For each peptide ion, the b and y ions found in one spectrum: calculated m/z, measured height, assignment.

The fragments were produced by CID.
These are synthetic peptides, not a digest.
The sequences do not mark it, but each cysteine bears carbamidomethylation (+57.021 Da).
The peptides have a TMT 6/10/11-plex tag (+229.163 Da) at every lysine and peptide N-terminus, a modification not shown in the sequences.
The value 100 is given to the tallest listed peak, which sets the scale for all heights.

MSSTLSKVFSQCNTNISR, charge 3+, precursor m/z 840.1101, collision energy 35
	moz=262.151; rel=1.89; ann=y(2)
	moz=361.211; rel=11.32; ann=b(1)
	moz=375.235; rel=3.78; ann=y(3)
	moz=448.243; rel=7.55; ann=b(2)
	moz=489.278; rel=9.44; ann=y(4)
	moz=535.275; rel=9.44; ann=b(3)
	moz=540.249; rel=5.66; ann=y(9)++
	moz=590.326; rel=11.32; ann=y(5)
	moz=597.352; rel=43.41; ann=b(7)++
	moz=613.783; rel=3.78; ann=y(10)++
	moz=636.322; rel=15.10; ann=b(4)
	moz=646.886; rel=73.58; ann=b(8)++
	moz=663.317; rel=3.78; ann=y(11)++
	moz=704.369; rel=13.21; ann=y(6)
	moz=720.420; rel=64.16; ann=b(9)++
	moz=749.406; rel=22.64; ann=b(5)
	moz=763.936; rel=32.08; ann=b(10)++
	moz=827.966; rel=15.10; ann=b(11)++
	moz=864.399; rel=22.64; ann=y(7)
	moz=885.462; rel=22.64; ann=y(13)++
	moz=907.981; rel=9.44; ann=b(12)++
	moz=942.004; rel=16.98; ann=y(14)++
	moz=965.002; rel=15.10; ann=b(13)++
	moz=992.458; rel=26.42; ann=y(8)
	moz=1015.526; rel=15.10; ann=b(14)++
	moz=1036.044; rel=15.10; ann=y(16)++
	moz=1072.548; rel=50.93; ann=b(15)++
	moz=1079.490; rel=100.00; ann=y(9)
	moz=1129.090; rel=11.32; ann=b(16)++
	moz=1172.606; rel=50.93; ann=b(17)++
	moz=1193.696; rel=3.78; ann=b(7)
	moz=1226.558; rel=35.84; ann=y(10)
	moz=1292.765; rel=3.78; ann=b(8)
	moz=1325.627; rel=16.98; ann=y(11)
	moz=1439.833; rel=3.78; ann=b(9)
	moz=1526.865; rel=7.55; ann=b(10)

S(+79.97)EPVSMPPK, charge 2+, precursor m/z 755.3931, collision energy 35
	moz=351.215; rel=2.00; ann=y(4)++
	moz=376.276; rel=29.00; ann=y(1)
	moz=397.169; rel=11.00; ann=b(1)
	moz=473.328; rel=9.00; ann=y(2)
	moz=526.211; rel=14.00; ann=b(2)
	moz=570.381; rel=100.00; ann=y(3)
	moz=623.264; rel=1.00; ann=b(3)
	moz=701.422; rel=18.01; ann=y(4)
	moz=722.332; rel=17.00; ann=b(4)
	moz=788.454; rel=13.00; ann=y(5)
	moz=809.364; rel=3.00; ann=b(5)
	moz=887.522; rel=2.00; ann=y(6)
	moz=940.405; rel=15.00; ann=b(6)
	moz=984.575; rel=52.98; ann=y(7)
	moz=1037.458; rel=2.00; ann=b(7)
	moz=1113.618; rel=12.00; ann=y(8)
	moz=1134.510; rel=1.00; ann=b(8)

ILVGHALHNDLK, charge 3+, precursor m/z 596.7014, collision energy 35
	moz=188.642; rel=1.01; ann=y(1)++
	moz=343.254; rel=8.08; ann=b(1)
	moz=359.718; rel=2.02; ann=y(4)++
	moz=375.247; rel=60.60; ann=b(5)++
	moz=376.276; rel=37.38; ann=y(1)
	moz=410.766; rel=86.87; ann=b(6)++
	moz=428.248; rel=96.97; ann=y(5)++
	moz=456.338; rel=7.07; ann=b(2)
	moz=467.308; rel=44.43; ann=b(7)++
	moz=484.790; rel=28.27; ann=y(6)++
	moz=489.360; rel=73.73; ann=y(2)
	moz=520.309; rel=23.23; ann=y(7)++
	moz=535.837; rel=73.73; ann=b(8)++
	moz=555.407; rel=11.11; ann=b(3)
	moz=588.838; rel=10.10; ann=y(8)++
	moz=604.387; rel=40.41; ann=y(3)
	moz=612.428; rel=20.20; ann=b(4)
	moz=617.349; rel=10.10; ann=y(9)++
	moz=650.372; rel=80.81; ann=b(10)++
	moz=666.883; rel=4.04; ann=y(10)++
	moz=706.914; rel=26.27; ann=b(11)++
	moz=718.430; rel=100.00; ann=y(4)
	moz=723.425; rel=6.06; ann=y(11)++
	moz=749.487; rel=26.27; ann=b(5)
	moz=820.524; rel=39.40; ann=b(6)
	moz=855.489; rel=37.38; ann=y(5)
	moz=933.608; rel=63.62; ann=b(7)
	moz=968.573; rel=8.08; ann=y(6)
	moz=1039.610; rel=3.03; ann=y(7)

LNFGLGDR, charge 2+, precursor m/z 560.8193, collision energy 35
	moz=175.119; rel=20.00; ann=y(1)
	moz=230.629; rel=18.01; ann=y(4)++
	moz=343.254; rel=14.00; ann=b(1)
	moz=347.167; rel=2.00; ann=y(3)
	moz=457.297; rel=17.00; ann=b(2)
	moz=460.251; rel=3.00; ann=y(4)
	moz=517.273; rel=8.00; ann=y(5)
	moz=604.366; rel=13.00; ann=b(3)
	moz=661.387; rel=24.00; ann=b(4)
	moz=664.341; rel=10.00; ann=y(6)
	moz=774.471; rel=35.01; ann=b(5)
	moz=778.384; rel=33.01; ann=y(7)
	moz=831.493; rel=12.00; ann=b(6)
	moz=946.520; rel=100.00; ann=b(7)